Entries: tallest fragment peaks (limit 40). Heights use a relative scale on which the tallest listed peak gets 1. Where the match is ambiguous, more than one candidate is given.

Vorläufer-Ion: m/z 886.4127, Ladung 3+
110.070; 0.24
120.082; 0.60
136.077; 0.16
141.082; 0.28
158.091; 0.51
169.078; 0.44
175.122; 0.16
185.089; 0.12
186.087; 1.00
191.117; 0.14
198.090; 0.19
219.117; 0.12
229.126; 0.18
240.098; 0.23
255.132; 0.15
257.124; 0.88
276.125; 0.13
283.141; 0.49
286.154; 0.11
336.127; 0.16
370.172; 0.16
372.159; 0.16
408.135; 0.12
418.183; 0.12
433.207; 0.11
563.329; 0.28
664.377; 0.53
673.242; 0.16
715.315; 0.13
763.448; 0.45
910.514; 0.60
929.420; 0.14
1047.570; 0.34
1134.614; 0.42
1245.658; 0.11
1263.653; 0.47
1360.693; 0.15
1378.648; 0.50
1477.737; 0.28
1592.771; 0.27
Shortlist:
- NAAFSPANYEDVDESHFVTLFQR (99%)
Modifications: none | Formula: C119H169N31O39 | Monoisotopic mass: 2656.2194 Da | Precursor error: -1.2 ppm | Explained intensity: 76% | Bond coverage: 13 of 22 | Protein: 3-hydroxyisobutyryl-CoA hydrolase (Cgl0919, Q8NRX2) | Neutral mass: 2656.216 Da | Residues the ladder does not order: N1-A2, F4-E10, L20-Q22
Explained peaks: 175.122 (y1 +R); 563.329 (y4 +LFQ); 664.377 (y5 +T); 763.448 (y6 +V); 910.514 (y7 +F); 1047.570 (y8 +H); 1134.614 (y9 +S); 1263.653 (y10 +E); 1378.648 (y11 +D); 1477.737 (y12 +V); 1592.771 (y13 +D); 186.087 (b2 +NA); 257.124 (b3 +A); 286.154 (y2-NH3); 1245.658 (y10-H2O); 240.098 (b3-NH3); 158.091 (a2); 229.126 (a3); 283.141 (PAN internal); 370.172 (SPAN internal); 110.070 (imm. H); 120.082 (imm. F); 136.077 (imm. Y)

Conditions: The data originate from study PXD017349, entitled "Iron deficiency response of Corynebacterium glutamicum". The sample was sourced from Corynebacterium glutamicum ATCC 13032. Conditions of this sample: strain: ATCC 13032; genotype: wild type; material: cells; medium: glucose minimal medium; time: late exponential phase; treatment: regular iron; dose: 36 µM iron. Peptides were generated by digestion with trypsin. These spectra were measured on TripleTOF 6600.